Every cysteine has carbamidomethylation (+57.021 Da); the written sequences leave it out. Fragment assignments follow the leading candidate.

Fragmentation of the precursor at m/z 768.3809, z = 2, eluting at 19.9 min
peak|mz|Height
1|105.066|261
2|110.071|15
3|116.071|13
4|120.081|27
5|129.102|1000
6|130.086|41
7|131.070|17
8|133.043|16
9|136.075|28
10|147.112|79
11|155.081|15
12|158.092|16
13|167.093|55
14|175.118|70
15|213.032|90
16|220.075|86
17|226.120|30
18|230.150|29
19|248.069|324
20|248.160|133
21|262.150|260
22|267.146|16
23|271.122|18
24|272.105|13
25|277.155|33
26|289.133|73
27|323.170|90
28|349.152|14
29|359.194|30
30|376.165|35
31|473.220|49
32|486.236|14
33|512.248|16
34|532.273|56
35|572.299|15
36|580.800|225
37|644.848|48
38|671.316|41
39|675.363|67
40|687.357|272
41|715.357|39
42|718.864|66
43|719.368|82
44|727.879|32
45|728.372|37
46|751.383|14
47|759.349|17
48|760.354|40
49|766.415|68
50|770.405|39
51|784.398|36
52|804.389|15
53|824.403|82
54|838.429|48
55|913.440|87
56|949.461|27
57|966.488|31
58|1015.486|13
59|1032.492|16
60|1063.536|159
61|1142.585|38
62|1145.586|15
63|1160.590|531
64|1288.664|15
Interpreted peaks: 129.102: y1-18, 1160.590: y10, 248.069: b2, 580.800: y10^2+, 1063.536: y9, 248.160: y2, 323.170: internal-PPQ, 220.075: a2, 147.112: y1, 675.363: y6, 532.273: y9^2+, 473.220: b4, 838.429: y7, 644.848: y11^2+, 130.086: y1-17, 671.316: internal-PPQYGQ, 1142.585: y10-18, 376.165: b3, 966.488: y8, 359.194: y3-18, 230.150: y2-18, 136.075: imm Y, 949.461: y8-17, 133.043: imm C(cam), 349.152: internal-QYG, 486.236: internal-PPQY
Call: SCKPPQYGQLETK, probability 99%
Modifications: only the fixed ones
Matched intensity: 61%
Bond coverage: 8 of 12
Species: Homo sapiens
Precursor neutral mass: 1534.747 Da

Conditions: Source species: Homo sapiens. Experimental condition: run type: fraction series; strain: MHCC97H; material: cells; health: hepatocellular carcinoma; method: Q Exactive, data-dependent LC-MS/MS. Fragmentation type: HCD.